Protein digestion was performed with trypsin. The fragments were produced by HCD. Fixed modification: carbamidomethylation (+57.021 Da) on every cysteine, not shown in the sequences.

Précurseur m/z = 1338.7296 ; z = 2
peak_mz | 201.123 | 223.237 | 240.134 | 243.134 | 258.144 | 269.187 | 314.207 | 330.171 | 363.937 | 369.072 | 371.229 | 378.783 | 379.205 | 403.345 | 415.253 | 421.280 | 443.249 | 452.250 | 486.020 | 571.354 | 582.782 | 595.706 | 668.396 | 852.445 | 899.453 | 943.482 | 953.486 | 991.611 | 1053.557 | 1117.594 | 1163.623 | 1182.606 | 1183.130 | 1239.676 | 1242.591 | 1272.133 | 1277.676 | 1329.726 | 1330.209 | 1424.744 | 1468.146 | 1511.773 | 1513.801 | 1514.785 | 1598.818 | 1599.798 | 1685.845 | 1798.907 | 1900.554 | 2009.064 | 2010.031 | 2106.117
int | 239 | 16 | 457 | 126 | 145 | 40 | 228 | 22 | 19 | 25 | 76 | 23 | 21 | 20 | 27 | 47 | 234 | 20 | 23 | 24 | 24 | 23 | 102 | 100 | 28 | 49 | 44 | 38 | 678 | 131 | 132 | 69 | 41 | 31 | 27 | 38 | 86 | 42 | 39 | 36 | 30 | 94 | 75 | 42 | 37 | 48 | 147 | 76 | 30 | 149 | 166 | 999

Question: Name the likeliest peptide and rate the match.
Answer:
1) SLIEKPPILSSSFNPITGTMLAGFR	high, 99%

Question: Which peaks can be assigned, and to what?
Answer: 2106.117 y20 | 1053.557 y20^2+ | 240.134 internal EK-H2O | 201.123 b2 | 443.249 b4 | 314.207 b3 | 2009.064 y19 | 1685.845 y16 | 258.144 internal EK | 1163.623 y11 | 1117.594 y21^2+ | 243.134 internal IE | 668.396 b6 | 852.445 y8 | 1511.773 y14 | 1277.676 y12 | 1798.907 y17 | 371.229 internal IEK | 1513.801 b14 | 421.280 internal PPIL | 953.486 y9 | 1329.726 parent-H2O^2+ | 1330.209 parent-NH3^2+ | 991.611 b9 | 1598.818 y15 | 1424.744 y13 | 415.253 a4 | 571.354 b5 | 379.205 y3 | 452.250 internal EKPP

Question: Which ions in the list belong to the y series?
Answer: y3, y8, y9, y11, y12, y13, y14, y15, y16, y17, y19, y20 and y21.

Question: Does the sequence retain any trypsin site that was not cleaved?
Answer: No missed cleavages.